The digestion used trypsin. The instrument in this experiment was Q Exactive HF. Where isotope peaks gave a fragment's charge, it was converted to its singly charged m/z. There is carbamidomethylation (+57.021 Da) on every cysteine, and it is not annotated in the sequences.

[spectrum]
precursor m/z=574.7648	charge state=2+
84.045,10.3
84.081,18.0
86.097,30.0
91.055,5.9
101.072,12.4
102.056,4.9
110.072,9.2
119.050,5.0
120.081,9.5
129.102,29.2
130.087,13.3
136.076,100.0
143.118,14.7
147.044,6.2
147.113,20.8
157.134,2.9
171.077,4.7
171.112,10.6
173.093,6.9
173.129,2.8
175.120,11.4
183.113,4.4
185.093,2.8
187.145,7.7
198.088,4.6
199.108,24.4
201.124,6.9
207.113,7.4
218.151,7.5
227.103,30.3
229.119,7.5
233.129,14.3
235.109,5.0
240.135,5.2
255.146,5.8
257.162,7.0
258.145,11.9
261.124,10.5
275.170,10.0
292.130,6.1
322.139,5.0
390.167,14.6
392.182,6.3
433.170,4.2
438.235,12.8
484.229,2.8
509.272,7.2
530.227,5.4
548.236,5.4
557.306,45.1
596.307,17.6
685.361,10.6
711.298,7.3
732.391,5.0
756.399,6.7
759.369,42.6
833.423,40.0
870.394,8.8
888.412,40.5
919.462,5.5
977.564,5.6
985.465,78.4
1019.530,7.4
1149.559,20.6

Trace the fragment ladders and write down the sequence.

Converting the precursor at m/z 574.7648 (2+) to neutral mass gives 1147.515 Da.

y ions: C-terminus first, starting mass water plus a proton (19.018):
y1 147.113: +128.095 = K
y2 275.170: +128.057 = Q
y3 438.235: +163.065 = Y
y4 509.272: +71.037 = A
y5 596.307: +87.035 = S
y6 759.369: +163.062 = Y
y7 888.412: +129.043 = E
y8 985.465: +97.053 = P
MH+ exceeds the last y ion by 163.06, corresponding to Y

b fragments, read from the N-terminus, starting with one proton (1.007):
b2 261.124: +260.117 = maybe L/I + M(+15.99), or P + Y; order not shown
b3 390.167: +129.043 = E
b? 711.298: +321.131 = a gap of unknown composition
Step from the last b ion to MH+ less water: 419.21 = a gap of unknown composition

The matching peptide is YPEYSAYQK; 1147.519 Da is its calculated mass.

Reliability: very high, 99%
Peak assignments: 136.076 immonium Y, 985.465 y8, 759.369 y6, 888.412 y7, 227.103 int PE, 129.102 y1-H2O, 199.108 int PE-CO, 147.113 y1, 84.081 immonium K-NH3, 596.307 y5, 390.167 b3, 233.129 a2, 130.087 y1-NH3, 438.235 y3, 101.072 immonium Q, 258.145 y2-NH3, 261.124 b2, 84.045 immonium E-H2O, 275.170 y2, 870.394 y7-H2O, 207.113 int AY-CO, 711.298 b6, 509.272 y4, 257.162 y2-H2O, 292.130 int YQ, 548.236 int PEYSA, 235.109 int AY, 322.139 int YSA, 102.056 immonium E, 484.229 y8-H2O^2